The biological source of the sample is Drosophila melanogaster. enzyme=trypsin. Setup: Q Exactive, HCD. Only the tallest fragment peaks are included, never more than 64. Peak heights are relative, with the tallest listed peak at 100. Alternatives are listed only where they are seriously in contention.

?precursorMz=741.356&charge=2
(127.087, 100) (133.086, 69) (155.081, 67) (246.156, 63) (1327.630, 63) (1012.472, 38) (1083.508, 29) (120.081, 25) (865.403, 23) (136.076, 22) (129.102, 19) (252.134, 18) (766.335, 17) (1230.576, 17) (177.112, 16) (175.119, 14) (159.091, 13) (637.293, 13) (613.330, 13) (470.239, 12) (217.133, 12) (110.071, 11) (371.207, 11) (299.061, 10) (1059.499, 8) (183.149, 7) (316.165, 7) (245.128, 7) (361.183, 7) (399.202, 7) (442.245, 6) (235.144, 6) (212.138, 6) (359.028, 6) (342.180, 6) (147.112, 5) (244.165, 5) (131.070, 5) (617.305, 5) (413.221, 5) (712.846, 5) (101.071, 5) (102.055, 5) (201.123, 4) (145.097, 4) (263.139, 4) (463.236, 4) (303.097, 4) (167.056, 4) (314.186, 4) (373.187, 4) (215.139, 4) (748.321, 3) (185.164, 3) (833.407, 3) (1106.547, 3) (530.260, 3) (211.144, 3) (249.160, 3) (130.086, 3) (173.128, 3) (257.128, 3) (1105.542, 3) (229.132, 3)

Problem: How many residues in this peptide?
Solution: The peptide has 13 residues.

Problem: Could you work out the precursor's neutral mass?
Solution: Subtract 1.00728 from the m/z and multiply the result by 2: 1480.697 Da.

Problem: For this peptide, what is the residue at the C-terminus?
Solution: Arginine (R).

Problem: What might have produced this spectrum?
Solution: GPPFAFVEFEDAR
Posterior probability: 0.99

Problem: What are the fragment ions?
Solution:
  175.119 y1+
  246.156 y2+
  361.183 y3+
  637.293 y5+
  766.335 y6+
  865.403 y7+
  1012.472 y8+
  1083.508 y9+
  1230.576 y10+
  1327.630 y11+
  712.846 y12++
  155.081 b2+
  252.134 b3+
  399.202 b4+
  470.239 b5+
  617.305 b6+
  229.132 y2-NH3+
  748.321 y6-H2O+
  127.087 a2+
  371.207 a4+
  442.245 a5+
  217.133 int(PF-CO)
  245.128 int(PF)
  316.165 int(PFA)
  342.180 int(PPF)
  413.221 int(PPFA)
  463.236 int(PFAF)
  102.055 imm(E)
  120.081 imm(F)

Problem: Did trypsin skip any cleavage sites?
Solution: Count: 0.

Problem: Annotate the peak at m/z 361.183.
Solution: For m/z 361.183, the assignment is y3+: the last 3 residues (DAR), charge 1+.

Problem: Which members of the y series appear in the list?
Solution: y1, y2, y3, y5, y6, y7, y8, y9, y10, y11 and y12.